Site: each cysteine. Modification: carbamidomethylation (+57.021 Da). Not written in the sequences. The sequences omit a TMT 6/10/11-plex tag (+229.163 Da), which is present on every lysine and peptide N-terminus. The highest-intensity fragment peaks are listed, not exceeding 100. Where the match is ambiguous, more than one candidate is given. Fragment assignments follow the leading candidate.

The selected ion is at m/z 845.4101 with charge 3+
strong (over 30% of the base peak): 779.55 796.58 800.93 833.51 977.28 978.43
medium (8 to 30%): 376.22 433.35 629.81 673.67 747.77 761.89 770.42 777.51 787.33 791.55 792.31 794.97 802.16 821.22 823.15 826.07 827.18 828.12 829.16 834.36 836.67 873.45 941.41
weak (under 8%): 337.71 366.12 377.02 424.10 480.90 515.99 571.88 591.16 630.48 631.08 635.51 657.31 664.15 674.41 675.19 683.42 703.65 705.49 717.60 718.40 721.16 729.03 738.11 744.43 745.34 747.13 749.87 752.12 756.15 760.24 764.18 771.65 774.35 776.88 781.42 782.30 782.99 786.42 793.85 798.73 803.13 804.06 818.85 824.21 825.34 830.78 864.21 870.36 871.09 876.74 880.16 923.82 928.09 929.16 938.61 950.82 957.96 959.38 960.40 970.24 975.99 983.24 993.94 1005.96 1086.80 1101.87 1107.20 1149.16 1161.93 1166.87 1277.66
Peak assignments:
376.22 y1
433.35 y2
629.81 y11^2 or b10-H2O^2
674.41 y5
770.42 y14-H2O^2
777.51 b5
779.55 y14^2
794.97 b14-H2O^2
Rank 1: TVM(+15.99)SLSLPSDGTGDSS(+79.97)PGSGK, probability 45%; else TVM(+15.99)SLSLPS(+79.97)DGTGDSSPGSGK, probability 20%; else TVM(+15.99)SLSLPSDGT(+79.97)GDSSPGSGK, probability 15%; else TVM(+15.99)SLSLPSDGTGDS(+79.97)SPGSGK, probability 10%
Source protein: G protein-regulated inducer of neurite outgrowth 3 (Gprin3, Q8BWS5)
Location: 590-610
Measured neutral mass: 2533.208 Da

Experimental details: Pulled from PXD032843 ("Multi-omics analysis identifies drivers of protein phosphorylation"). The origin of the sample is Mus musculus. Experimental condition: strain: Collaborative Cross strains (mixed in multiplex); material: liver; treatment: fasted 6 hours; extract: Fe-NTA phosphopeptide enrichment; multiplexed samples: male and female mice of 58 Collaborative Cross strains plus pooled reference. Enzyme: trypsin. Fragmentation by CID. Fragment m/z values are accurate only to about 0.5.